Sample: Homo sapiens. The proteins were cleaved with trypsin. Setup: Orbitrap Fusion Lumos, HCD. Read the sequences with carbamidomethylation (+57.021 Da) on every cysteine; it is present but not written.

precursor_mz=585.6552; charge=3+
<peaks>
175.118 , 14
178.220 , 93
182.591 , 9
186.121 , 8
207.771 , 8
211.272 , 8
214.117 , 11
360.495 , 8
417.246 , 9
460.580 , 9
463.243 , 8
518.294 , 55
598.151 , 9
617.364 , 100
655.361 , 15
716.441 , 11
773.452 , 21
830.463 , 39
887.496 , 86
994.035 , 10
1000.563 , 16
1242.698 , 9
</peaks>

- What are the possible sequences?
  VNGK[GG]AGNLGGGVVTIER
How sure: secure, 99%

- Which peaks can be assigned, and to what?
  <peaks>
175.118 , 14 y1
178.220 , 93 n/a
182.591 , 9 n/a
186.121 , 8 a2
207.771 , 8 n/a
211.272 , 8 n/a
214.117 , 11 b2
360.495 , 8 n/a
417.246 , 9 y3
460.580 , 9 n/a
463.243 , 8 b9^2
518.294 , 55 y4
598.151 , 9 n/a
617.364 , 100 y5
655.361 , 15 n/a
716.441 , 11 y6
773.452 , 21 y7
830.463 , 39 y8
887.496 , 86 y9
994.035 , 10 n/a
1000.563 , 16 y10
1242.698 , 9 y13
</peaks>

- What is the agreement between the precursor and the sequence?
  Theory gives m/z 585.6551; the error is then +0.2 ppm.

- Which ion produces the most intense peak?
  mz=617.364; ion=y5; description=the last 5 residues (VTIER), charge 1+